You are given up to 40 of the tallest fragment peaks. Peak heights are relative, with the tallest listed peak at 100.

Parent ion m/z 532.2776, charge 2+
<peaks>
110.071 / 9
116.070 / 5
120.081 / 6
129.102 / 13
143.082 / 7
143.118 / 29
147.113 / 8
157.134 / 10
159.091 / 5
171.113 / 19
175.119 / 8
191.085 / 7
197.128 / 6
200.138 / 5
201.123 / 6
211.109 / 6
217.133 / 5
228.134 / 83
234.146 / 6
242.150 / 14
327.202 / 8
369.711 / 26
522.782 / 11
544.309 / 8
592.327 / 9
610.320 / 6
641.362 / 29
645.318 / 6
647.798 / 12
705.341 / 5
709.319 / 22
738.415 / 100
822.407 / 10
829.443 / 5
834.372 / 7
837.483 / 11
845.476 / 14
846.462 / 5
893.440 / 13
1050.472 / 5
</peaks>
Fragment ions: y1 +K = 147.11, y2 +S = 234.15, y6 = 709.32, y7 +I = 822.41, y8 +A = 893.44, b2 +GL = 171.11, b3 +A = 242.15, y1-H2O = 129.10, y6-CH4SO = 645.32, y8-CH4SO = 829.44, a2 = 143.12
Putative peptide: GLAINM(+15.99)VDSK
Estimated probability: 99%
PTMs: oxidation on M6
Elemental formula: C44H78N12O16S
Theoretical neutral mass: 1062.5379 Da
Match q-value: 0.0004

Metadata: Sample source (organism): Scophthalmus maximus. The sample: material: liver lipid droplets; time: 48 hours post-injection; treatment: PBS injection (control). Proteins were cut into peptides with trypsin. The instrument in this experiment was Q Exactive HF; ions were fragmented by HCD.